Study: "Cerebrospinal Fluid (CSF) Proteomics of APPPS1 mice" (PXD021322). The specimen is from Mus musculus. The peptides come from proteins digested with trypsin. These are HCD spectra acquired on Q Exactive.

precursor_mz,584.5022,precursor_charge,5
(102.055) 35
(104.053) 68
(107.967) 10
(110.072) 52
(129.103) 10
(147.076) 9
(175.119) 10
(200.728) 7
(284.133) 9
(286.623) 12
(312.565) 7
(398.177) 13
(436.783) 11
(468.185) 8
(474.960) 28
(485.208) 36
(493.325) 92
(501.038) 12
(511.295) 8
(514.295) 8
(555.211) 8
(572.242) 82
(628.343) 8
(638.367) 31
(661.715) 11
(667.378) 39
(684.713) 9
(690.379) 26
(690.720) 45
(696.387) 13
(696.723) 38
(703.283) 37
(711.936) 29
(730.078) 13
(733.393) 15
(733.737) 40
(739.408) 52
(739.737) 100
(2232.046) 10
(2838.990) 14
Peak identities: 147.08 -> y1, 284.13 -> y2, 398.18 -> y3, 485.21 -> y4, 572.24 -> y5, 286.62 -> y5^2+, 703.28 -> y6, 436.78 -> b7^2+, 493.33 -> b8^2+, 711.94 -> b12^2+, 474.96 -> b12^3+, 638.37 -> b18^3+, 667.38 -> b19^3+, 696.39 -> b20^3+, 739.41 -> b21^3+, 468.19 -> y4-NH3, 555.21 -> y5-NH3, 102.06 -> immonium E, 104.05 -> immonium M, 110.07 -> immonium H, 739.74 -> b21^3+ iso1
Call: RHRPLIVLPPKDPAHGGASSEMSSNHQ (fairly high)
PTMs: none
Elemental formula: C124H200N42O38S
Monoisotopic mass: 2917.4729 Da
Error: +0.6 ppm
Bonds covered: 12 of 26
Protein: Insulin-like growth factor 2 (Igf2, P09535)
Species: Mus musculus
Observed mass: 2917.475 Da